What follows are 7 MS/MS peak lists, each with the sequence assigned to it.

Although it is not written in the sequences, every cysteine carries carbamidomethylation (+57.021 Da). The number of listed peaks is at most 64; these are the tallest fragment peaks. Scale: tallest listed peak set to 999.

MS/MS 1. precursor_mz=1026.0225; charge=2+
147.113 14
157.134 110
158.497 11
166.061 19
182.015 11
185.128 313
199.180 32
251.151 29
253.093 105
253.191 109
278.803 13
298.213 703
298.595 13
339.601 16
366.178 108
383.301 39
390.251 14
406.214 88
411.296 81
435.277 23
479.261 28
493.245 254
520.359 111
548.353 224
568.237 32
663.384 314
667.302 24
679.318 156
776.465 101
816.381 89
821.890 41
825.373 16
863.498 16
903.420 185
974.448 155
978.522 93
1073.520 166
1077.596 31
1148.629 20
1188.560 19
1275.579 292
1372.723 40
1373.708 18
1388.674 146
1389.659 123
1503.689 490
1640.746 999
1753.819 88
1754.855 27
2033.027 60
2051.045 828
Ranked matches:
* ALLIHDLSDVASHWSCVK | 99%
Chemical formula: C91H143N25O27S
Precursor neutral mass: 2050.030 Da
Stretches of unproven order: A1-L2, C16-V17
Ion assignments: y1+ (147.113) | a2+ (157.134) | b2+ (185.128) | internal-IH (251.151) | internal-HD (253.093) | b3+ (298.213) | internal-IHD (366.178) | a4+ (383.301) | y3+ (406.214) | b4+ (411.296) | internal-LIHD (479.261) | y4+ (493.245) | a5+ (520.359) | b5+ (548.353) | b6+ (663.384) | y5+ (679.318) | b7+ (776.465) | y6+ (816.381) | b8+ (863.498) | y7+ (903.420) | y8+ (974.448) | b9+ (978.522) | y9+ (1073.520) | b10+ (1077.596) | b11+ (1148.629) | y10+ (1188.560) | y11+ (1275.579) | b13+ (1372.723) | y12+ (1388.674) | y13+ (1503.689) | y14+ (1640.746) | y15+ (1753.819) | prec+ (2051.045)

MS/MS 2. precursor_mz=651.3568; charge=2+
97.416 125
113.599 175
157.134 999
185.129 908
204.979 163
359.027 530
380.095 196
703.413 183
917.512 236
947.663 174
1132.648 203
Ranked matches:
* ALAEDVASIREK | 90%
Chemical formula: C55H96N16O20
Precursor neutral mass: 1300.699 Da
Stretches of unproven order: A1-L2, A3-E4, D5-V6, A7-K12
Ion assignments: a2+ (157.134) | b2+ (185.129) | y6+ (703.413) | y8+ (917.512)

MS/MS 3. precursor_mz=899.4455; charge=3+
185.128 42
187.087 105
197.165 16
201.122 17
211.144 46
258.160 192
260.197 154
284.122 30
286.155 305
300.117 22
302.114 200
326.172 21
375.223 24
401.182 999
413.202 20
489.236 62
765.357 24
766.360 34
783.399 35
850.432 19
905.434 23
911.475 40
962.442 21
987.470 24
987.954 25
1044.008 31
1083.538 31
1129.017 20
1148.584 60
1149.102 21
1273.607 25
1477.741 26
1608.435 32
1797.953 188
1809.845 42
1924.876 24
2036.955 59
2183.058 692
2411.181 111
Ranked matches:
* VWDLPLYDEFHEQIKSSYADIK | 90%
Chemical formula: C126H182N28O38
Precursor neutral mass: 2695.315 Da
Stretches of unproven order: V1-W2, P5-Y7, D8-I14, S16-A19, I21-K22
Ion assignments: internal-LP (211.144) | a2+ (258.160) | y2+ (260.197) | b2+ (286.155) | internal-WD (302.114) | internal-DLP (326.172) | y3+ (375.223) | b3+ (401.182) | internal-PLYD (489.236) | y7-NH3+ (766.360) | y7+ (783.399) | y15++ (905.434) | y8+ (911.475) | y18-NH3++ (1083.538) | y19++ (1148.584) | y15+ (1809.845) | y18+ (2183.058) | y20+ (2411.181)

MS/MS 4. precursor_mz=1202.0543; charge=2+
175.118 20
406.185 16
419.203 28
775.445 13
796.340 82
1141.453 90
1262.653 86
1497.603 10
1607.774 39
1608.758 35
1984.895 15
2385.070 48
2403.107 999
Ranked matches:
* FRDLINFAGIDTEDFNECAR | 90%
Chemical formula: C104H155N29O35S
Precursor neutral mass: 2402.094 Da
Stretches of unproven order: F1-D3, L4-F7, A8-D11, T12-D14, F15-E17, C18-A19
Ion assignments: y1+ (175.118) | y3+ (406.185) | b3+ (419.203) | y6+ (796.340) | y9+ (1141.453) | b11+ (1262.653) | y13+ (1497.603) | b14+ (1607.774) | y17+ (1984.895) | prec+ (2403.107)

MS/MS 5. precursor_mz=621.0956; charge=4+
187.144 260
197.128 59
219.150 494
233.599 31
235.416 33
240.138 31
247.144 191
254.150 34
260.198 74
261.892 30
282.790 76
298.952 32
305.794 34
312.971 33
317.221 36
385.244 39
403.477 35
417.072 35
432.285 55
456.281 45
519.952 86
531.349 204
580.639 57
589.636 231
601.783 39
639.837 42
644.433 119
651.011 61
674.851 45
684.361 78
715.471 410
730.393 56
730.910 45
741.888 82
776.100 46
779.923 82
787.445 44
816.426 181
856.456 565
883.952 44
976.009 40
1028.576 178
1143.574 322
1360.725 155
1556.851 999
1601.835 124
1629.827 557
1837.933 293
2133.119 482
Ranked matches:
* GVTDRLVDIDRNQFHAIVTAIK | 90%
Chemical formula: C109H181N33O33
Precursor neutral mass: 2480.353 Da
Stretches of unproven order: G1-D8, I9-Q13, T19-A20, I21-K22
Ion assignments: b3-H2O+ (240.138) | y2+ (260.198) | internal-AIVT (385.244) | y4+ (432.285) | y5+ (531.349) | b15+++ (589.636) | y6+ (644.433) | b17+++ (651.011) | y7+ (715.471) | b13++ (741.888) | b8+ (856.456) | b15++ (883.952) | b17++ (976.009) | a14+ (1601.835) | b14+ (1629.827) | b16+ (1837.933) | b19-H2O+ (2133.119)

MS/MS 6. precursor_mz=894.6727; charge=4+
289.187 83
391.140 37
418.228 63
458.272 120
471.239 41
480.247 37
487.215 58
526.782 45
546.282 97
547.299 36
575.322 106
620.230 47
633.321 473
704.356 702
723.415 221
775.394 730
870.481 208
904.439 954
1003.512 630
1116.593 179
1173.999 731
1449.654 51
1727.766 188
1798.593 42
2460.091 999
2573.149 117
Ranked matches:
* LRTSPPAFSDFDDFMKTDCDIIVEAASQEAAK | 90%
Chemical formula: C155H239N39O54S2
Precursor neutral mass: 3574.662 Da
Stretches of unproven order: L1-S4, P5-A7, S9-D13, F14-M15, K16-D20, A30-K32
Ion assignments: y3+ (289.187) | y4+ (418.228) | b4+ (458.272) | y5+ (546.282) | y6+ (633.321) | y7+ (704.356) | b7+ (723.415) | y8+ (775.394) | b8+ (870.481) | y9+ (904.439) | y10+ (1003.512) | y11+ (1116.593) | b20++ (1173.999) | b13+ (1449.654) | b15+ (1727.766) | b21+ (2460.091) | b22+ (2573.149)

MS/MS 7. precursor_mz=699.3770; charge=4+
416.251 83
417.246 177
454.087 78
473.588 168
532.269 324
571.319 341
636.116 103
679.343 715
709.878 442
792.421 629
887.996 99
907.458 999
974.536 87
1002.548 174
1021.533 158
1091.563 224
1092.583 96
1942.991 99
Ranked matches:
* RSIVDKPRDHVDIATALDLFDIER | 90%
Chemical formula: C122H200N36O39
Precursor neutral mass: 2793.479 Da
Stretches of unproven order: R1-D5, K6-D12, I13-T15, I22-R24
Ion assignments: y3+ (417.246) | b12+++ (473.588) | y4+ (532.269) | b5+ (571.319) | y5+ (679.343) | b12++ (709.878) | y6+ (792.421) | b16++ (887.996) | y7+ (907.458) | y9+ (1091.563)

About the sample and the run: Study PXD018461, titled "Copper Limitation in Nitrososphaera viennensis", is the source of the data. The sample derives from Nitrososphaera viennensis EN76. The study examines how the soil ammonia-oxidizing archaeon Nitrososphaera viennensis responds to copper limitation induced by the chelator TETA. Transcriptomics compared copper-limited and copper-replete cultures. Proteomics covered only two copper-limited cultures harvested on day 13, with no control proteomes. Protease: trypsin. For these measurements the instrument was Q Exactive Plus. Fragment peaks have been charge-reduced to 1+ wherever their charge could be determined.